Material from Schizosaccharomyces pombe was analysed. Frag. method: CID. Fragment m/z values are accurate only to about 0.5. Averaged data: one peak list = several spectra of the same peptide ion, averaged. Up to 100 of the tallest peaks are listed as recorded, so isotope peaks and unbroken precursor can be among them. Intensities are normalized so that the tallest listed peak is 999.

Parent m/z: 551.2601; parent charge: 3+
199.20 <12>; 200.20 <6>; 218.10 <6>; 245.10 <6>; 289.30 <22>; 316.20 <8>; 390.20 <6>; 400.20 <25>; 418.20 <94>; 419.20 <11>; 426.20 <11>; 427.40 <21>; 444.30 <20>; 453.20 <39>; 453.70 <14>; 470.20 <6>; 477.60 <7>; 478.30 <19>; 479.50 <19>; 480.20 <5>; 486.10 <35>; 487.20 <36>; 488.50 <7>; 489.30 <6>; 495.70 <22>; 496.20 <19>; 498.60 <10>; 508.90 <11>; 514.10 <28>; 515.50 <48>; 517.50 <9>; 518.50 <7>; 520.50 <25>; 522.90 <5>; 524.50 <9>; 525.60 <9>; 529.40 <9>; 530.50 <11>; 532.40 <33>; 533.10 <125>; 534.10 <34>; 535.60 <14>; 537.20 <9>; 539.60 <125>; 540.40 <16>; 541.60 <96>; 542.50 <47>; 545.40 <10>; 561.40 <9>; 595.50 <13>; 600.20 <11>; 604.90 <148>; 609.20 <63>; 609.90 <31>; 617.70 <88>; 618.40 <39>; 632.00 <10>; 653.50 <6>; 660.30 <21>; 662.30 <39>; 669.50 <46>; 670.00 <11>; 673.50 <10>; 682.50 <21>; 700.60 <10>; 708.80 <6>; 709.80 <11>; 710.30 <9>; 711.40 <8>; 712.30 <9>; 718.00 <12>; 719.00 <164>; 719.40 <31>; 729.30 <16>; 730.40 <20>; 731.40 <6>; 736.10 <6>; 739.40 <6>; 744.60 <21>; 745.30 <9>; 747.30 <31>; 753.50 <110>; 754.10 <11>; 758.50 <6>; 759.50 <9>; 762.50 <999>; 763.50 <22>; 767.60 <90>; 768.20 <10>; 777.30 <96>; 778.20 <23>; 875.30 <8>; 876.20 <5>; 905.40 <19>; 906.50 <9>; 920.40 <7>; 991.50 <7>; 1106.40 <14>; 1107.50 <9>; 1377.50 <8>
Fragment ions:
mz,ion
289.30,y3 +AAK
418.20,y4 +E
533.10,y5 +D
662.30,y6 +E
777.30,y7 +D
453.20,y8^2 +K
604.90,y11^2 +SSE
669.50,y12^2 +E
719.00,y13^2 +V
762.50,y14^2 +S
444.30,b4
747.30,b7 +SSE
495.70,b9^2 +KD
617.70,b11^2 +ED
682.50,b12^2 +E
400.20,y4-18
660.30,y12-18^2
730.40,b7-17
753.50,b14^2 or y14-18^2
419.20,y4+i
534.10,y5+i
731.40,b7-17+i
778.20,y7+i
What it could be:
1. KSVESSEKDEDEAAK (confidence 0.99)
Bonds covered: 10 of 14; Protein match: H/ACA ribonucleoprotein complex subunit cbf5 (cbf5, O14007); Residues: 429-443